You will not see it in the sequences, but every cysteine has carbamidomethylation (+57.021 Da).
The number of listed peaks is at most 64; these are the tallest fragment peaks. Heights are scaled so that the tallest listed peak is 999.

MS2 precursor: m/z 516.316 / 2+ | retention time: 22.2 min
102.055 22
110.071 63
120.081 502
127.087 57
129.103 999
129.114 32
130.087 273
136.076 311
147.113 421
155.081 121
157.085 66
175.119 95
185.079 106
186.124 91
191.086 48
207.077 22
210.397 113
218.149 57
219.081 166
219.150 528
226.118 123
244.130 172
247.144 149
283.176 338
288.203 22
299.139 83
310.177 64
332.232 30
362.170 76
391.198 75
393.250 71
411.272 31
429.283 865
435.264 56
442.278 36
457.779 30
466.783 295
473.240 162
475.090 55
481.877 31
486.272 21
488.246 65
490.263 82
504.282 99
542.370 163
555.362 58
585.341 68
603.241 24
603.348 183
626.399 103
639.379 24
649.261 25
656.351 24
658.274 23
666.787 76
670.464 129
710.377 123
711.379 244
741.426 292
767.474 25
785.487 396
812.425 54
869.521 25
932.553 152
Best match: VFDKIPGKK
Confidence: very high
PTMs: none
Calculated monoisotopic mass: 1030.6175 Da
Explained intensity: 71%
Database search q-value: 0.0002
Organism: Clostridioides difficile
Observed mass: 1030.617 Da
Order not fixed by the main ion series: G7-K8
Fragment matches: 129.103 = y1-H2O; 429.283 = y4; 219.150 = a2; 120.081 = Imm-F; 147.113 = y1; 785.487 = y7; 283.176 = internal PGK; 466.783 = y8^2+; 130.087 = y1-NH3; 603.348 = b5; 244.130 = internal DK; 542.370 = y5; 473.240 = b4-NH3; 932.553 = y8; 247.144 = b2; 670.464 = y6; 155.081 = internal PG; 504.282 = internal FDKI; 186.124 = internal GK; 490.263 = b4; 362.170 = b3; 391.198 = internal FDK; 393.250 = y7^2+; 585.341 = b5-H2O; 127.087 = internal PG-CO; 411.272 = y4-H2O; 332.232 = y3; 457.779 = y8-H2O^2+; 767.474 = y7-H2O

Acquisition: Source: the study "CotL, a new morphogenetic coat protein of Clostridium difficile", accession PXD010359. The specimen is from Clostridioides difficile 630. Experimental condition: strain: 630; material: spores; extract: total spore proteins, urea 8 M. Enzyme used for proteolysis: trypsin. Acquired on Q Exactive HF with HCD.